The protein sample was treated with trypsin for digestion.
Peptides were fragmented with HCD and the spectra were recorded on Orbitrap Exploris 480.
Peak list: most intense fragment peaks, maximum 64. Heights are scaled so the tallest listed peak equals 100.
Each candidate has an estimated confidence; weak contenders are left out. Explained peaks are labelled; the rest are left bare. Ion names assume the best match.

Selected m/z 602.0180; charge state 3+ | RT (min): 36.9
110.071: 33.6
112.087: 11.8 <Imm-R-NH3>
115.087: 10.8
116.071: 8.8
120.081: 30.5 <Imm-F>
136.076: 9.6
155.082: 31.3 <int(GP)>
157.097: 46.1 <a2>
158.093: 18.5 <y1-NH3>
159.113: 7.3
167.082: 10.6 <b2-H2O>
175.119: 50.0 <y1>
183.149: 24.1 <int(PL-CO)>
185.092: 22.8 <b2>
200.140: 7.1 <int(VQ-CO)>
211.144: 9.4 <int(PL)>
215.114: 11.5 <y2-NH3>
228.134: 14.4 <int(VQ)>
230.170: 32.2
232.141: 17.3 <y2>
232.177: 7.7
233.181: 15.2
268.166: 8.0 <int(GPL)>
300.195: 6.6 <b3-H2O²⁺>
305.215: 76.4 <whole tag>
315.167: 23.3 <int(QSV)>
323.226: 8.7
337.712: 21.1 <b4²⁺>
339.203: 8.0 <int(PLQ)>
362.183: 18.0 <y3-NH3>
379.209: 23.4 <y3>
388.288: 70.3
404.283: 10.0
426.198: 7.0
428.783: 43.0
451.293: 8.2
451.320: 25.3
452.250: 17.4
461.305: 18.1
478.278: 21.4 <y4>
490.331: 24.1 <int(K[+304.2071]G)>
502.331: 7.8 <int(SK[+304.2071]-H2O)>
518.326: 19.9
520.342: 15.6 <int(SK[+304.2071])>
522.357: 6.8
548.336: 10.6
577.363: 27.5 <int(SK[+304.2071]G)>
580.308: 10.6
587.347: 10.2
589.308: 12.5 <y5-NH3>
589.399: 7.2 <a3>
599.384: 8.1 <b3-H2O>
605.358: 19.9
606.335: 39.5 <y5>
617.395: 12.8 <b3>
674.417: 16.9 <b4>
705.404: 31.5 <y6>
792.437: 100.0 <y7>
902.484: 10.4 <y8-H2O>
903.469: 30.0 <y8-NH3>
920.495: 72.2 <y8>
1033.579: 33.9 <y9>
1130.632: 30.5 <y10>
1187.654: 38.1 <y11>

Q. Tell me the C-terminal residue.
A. Residue: arginine (R).

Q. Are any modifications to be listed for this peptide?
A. Yes. On the peptide: a TMTpro tag on K3.

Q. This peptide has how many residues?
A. 14 amino acid residues.

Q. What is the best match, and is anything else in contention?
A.
* PSK[+304.2071]GPLQSVQVFGR (prob. 0.99)

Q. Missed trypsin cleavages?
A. 1, C-terminal to K3.